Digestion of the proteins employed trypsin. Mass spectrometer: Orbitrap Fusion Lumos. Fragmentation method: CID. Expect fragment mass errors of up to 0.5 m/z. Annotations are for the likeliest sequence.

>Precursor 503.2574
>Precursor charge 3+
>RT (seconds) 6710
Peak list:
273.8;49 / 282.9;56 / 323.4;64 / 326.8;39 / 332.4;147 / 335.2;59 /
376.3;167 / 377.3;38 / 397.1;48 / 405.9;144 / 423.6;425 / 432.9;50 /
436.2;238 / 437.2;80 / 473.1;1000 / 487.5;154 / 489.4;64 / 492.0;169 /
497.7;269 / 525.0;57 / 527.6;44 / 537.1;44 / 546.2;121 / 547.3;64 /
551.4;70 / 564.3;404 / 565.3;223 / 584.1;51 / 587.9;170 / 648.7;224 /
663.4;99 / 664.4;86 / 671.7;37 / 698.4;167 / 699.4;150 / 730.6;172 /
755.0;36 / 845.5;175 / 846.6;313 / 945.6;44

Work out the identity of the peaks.
* 335.2 = y2
* 436.2 = y3
* 564.3 = y4
* 282.9 = y4^2+
* 663.4 = y5
* 332.4 = y5^2+
* 405.9 = y6^2+
* 551.4 = b3
* 698.4 = b4
* 845.5 = b5
* 423.6 = b5^2+
* 473.1 = b6^2+
* 546.2 = y4-H2O
* 323.4 = y5-H2O^2+
* 497.7 = parent-H2O^3+
* 437.2 = y3 M+1

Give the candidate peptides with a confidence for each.
(tmt)-SYAFFVQTC(cam)R
Estimated confidence: 99%
Lower-ranked matches: none found

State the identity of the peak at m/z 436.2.
The peak at m/z 436.2 belongs to y3, i.e. the last 3 residues (TCR), charge 1+.